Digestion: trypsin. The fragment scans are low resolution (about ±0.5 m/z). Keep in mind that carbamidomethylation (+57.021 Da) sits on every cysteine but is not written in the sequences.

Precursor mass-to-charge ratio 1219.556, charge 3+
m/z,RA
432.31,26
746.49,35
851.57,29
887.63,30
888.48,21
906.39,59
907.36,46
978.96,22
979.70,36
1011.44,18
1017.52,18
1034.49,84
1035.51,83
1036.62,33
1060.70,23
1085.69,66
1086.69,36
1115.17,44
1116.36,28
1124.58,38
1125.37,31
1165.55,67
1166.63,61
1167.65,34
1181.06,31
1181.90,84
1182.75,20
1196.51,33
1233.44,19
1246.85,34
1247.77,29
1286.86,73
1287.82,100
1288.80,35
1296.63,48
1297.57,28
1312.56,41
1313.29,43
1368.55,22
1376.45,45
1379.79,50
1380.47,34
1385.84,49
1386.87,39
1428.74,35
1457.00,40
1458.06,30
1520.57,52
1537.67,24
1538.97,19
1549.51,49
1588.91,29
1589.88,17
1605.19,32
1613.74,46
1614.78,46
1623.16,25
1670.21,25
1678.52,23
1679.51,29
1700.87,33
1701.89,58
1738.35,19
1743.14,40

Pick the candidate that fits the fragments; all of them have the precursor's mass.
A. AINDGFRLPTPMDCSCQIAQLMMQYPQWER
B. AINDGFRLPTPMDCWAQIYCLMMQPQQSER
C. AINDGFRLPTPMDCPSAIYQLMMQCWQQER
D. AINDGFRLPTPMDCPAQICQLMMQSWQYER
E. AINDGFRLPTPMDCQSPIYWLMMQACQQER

Answer: C
Compare the matched b and y ions: 12 for A, 16 for B, 28 for C, 12 for D and 15 for E.

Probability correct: 0.99
Ions assigned: 432.31 (y3); 746.49 (y5); 906.39 (y6); 1034.49 (y7); 1165.55 (y8); 1296.63 (y9); 1537.67 (y11); 1700.87 (y12); 1115.17 (y17^2+); 1286.86 (y20^2+); 1385.84 (y22^2+); 1520.57 (y24^2+); 1085.69 (b10); 1428.74 (b13); 1588.91 (b14); 978.96 (b18^2+); 1060.70 (b19^2+); 1124.58 (b20^2+); 1181.06 (b21^2+); 1246.85 (b22^2+); 1312.56 (b23^2+); 1376.45 (b24^2+); 1549.51 (b26^2+); 1017.52 (y7-17); 1086.69 (b10 isotope); 1166.63 (y8 isotope); 1297.57 (y9 isotope); 1589.88 (b14 isotope)